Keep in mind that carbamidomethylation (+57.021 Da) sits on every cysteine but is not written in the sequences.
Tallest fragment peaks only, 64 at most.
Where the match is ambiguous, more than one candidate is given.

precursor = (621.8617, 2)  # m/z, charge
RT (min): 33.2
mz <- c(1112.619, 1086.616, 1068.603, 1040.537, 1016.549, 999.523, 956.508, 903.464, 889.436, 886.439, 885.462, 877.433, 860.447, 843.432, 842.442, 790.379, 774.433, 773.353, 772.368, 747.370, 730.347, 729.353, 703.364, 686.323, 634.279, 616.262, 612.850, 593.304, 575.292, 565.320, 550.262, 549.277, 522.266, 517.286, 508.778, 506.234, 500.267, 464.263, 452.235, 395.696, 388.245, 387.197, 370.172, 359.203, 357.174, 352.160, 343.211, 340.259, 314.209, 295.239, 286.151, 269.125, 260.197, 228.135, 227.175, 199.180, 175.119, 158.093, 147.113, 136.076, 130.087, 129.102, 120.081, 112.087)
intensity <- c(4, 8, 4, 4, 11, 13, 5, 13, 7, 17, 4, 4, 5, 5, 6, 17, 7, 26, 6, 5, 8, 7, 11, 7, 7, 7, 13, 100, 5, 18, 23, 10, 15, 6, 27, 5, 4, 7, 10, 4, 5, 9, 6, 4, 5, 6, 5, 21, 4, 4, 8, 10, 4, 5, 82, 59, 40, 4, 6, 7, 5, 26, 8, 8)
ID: LLLLSGEEGRR [0.99]
Mods: none
Molecular formula: C53H95N17O17
Error: -0.3 ppm
Share of listed intensity explained: 50%
Bond coverage: 7 of 10
Order taken from the database: S5-E7, G9-R10
Ion assignments: [(227.175, "b2"), (199.180, "a2"), (175.119, "y1"), (508.778, "y9^2"), (773.353, "y7-NH3"), (340.259, "b3"), (565.320, "y10^2"), (886.439, "y8-NH3"), (790.379, "y7"), (999.523, "y9-NH3"), (903.464, "y8"), (1016.549, "y9"), (452.235, "y8^2"), (112.087, "imm. R-NH3"), (686.323, "y6-NH3"), (517.286, "y4"), (772.368, "y7-H2O"), (388.245, "y3"), (395.696, "y7^2"), (885.462, "y8-H2O"), (314.209, "internal LLS"), (158.093, "y1-NH3"), (1068.603, "b10")]

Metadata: Conditions of this sample: run type: standard. Note that fragmentation was by HCD. The peptides are synthetic standards.